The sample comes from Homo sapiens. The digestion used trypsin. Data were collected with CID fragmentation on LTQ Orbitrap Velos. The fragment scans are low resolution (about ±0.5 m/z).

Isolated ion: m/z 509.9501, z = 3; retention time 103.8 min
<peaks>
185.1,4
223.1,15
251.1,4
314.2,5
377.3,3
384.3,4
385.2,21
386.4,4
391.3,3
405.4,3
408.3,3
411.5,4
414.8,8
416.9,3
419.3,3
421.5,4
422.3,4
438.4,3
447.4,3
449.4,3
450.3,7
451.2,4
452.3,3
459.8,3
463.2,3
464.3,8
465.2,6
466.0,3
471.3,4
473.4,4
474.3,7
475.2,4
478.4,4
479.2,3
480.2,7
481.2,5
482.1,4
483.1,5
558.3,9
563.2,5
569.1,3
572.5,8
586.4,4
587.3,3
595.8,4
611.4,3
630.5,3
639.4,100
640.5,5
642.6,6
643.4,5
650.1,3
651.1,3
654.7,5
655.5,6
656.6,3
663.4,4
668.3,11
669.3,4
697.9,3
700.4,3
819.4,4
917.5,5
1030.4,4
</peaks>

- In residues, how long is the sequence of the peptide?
  Residues: 13.

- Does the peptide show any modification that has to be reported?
  Yes, record a heavy SILAC label on K4, carbamidomethylation on C7 and a heavy SILAC label on R13.

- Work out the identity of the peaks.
  185.1 is y1, 314.2 is y2, 385.2 is y3, 611.4 is y5, 668.3 is y6, 414.8 is y7++, 471.3 is y8++, 639.4 is y11++, 251.1 is b2, 474.3 is b4, 700.4 is b6, 917.5 is b8, 223.1 is a2, 386.4 is y3 iso1, 669.3 is y6 iso1

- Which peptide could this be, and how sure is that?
  SYSK[Label:13C(6)15N(2)]LLC[Carbamidomethyl]GLLAER[Label:13C(6)15N(4)] (prob. 99%)